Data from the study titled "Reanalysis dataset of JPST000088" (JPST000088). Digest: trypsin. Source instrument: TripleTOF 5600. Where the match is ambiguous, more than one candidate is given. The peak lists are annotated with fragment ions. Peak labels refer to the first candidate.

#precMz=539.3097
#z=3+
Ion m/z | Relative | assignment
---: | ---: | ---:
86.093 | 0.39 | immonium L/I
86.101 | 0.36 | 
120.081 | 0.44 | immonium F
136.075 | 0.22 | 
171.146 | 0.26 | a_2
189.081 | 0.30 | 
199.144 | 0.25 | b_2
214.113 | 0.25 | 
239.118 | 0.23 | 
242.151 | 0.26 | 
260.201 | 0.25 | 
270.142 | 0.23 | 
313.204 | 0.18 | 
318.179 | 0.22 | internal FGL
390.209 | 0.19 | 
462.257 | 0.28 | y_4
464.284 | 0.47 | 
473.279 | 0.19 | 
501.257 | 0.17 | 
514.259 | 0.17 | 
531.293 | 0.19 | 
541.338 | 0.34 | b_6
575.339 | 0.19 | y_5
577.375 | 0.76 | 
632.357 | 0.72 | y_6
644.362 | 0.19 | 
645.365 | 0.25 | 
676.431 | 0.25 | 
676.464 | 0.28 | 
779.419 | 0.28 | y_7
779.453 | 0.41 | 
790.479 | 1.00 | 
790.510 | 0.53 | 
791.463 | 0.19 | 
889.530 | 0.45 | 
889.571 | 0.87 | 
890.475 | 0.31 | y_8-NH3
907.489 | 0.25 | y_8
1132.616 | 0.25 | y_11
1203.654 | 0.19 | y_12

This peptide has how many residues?
It contains 16 residues.

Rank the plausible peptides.
VVLTAGPAQFGLDLSK
Probability correct: 99%

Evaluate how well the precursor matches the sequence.
Expected m/z 539.3066; deviation +5.7 ppm.

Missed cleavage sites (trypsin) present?
No, none.

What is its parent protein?
ER degradation-enhancing alpha-mannosidase-like protein 3 (EDEM3, Q9BZQ6), residues 661 to 676.

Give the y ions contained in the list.
y4, y5, y6, y7, y8, y11 and y12.